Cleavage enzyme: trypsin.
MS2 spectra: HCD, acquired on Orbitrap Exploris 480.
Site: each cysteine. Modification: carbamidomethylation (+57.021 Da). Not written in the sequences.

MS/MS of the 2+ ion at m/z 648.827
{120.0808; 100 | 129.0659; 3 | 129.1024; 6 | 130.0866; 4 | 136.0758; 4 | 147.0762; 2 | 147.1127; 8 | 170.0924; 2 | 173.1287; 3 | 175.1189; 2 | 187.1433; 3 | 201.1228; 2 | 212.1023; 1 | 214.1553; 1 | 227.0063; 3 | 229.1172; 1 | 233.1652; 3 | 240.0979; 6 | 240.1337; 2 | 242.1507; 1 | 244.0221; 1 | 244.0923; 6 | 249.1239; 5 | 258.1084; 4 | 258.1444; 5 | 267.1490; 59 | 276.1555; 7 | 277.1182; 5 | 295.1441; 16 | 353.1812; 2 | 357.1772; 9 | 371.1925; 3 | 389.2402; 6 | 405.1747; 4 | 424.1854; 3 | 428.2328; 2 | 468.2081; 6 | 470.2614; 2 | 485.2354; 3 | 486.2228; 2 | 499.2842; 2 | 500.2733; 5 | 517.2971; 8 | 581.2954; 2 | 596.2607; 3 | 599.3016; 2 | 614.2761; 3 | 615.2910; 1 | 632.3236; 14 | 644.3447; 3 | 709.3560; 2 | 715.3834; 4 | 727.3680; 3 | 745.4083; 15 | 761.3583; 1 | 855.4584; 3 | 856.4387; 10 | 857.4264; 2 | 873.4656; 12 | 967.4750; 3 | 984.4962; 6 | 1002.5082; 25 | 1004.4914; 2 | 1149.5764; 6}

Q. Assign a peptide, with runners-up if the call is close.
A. FFEQLDQIEK
Estimated probability: 0.99

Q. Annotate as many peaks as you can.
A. imm. F at 120.0808, y1-H2O at 129.1024, y1-NH3 at 130.0866, y1 at 147.1127, internal-LD-CO at 201.1228, internal-QL-CO at 214.1553, internal-LD at 229.1172, internal-EQ-H2O at 240.0979, internal-QL at 242.1507, internal-DQ at 244.0923, internal-FE-CO at 249.1239, internal-EQ at 258.1084, y2-H2O at 258.1444, a2 at 267.1490, y2 at 276.1555, internal-FE at 277.1182, b2 at 295.1441, internal-EQL-H2O at 353.1812, internal-QLD at 357.1772, internal-EQL at 371.1925, y3 at 389.2402, internal-FEQ at 405.1747, b3 at 424.1854, y7-H2O++ at 428.2328, internal-LDQI at 470.2614, internal-QLDQ at 485.2354, y4-H2O at 499.2842, y4-NH3 at 500.2733, y4 at 517.2971, y5-NH3 at 615.2910, y5 at 632.3236, y6 at 745.4083, y7-H2O at 855.4584, y7-NH3 at 856.4387, y7 at 873.4656, y8-H2O at 984.4962, y8 at 1002.5082, y9 at 1149.5764

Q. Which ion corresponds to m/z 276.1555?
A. What appears at m/z 276.1555 is y2, namely the last 2 residues (EK), charge 1+.

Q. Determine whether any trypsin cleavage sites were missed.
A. No missed sites.

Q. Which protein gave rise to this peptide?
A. Transcription initiation factor TFIID subunit 4 (TAF4, O00268), residues 946 to 955.

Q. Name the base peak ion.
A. It is imm. F at m/z 120.0808: the immonium ion of phenylalanine.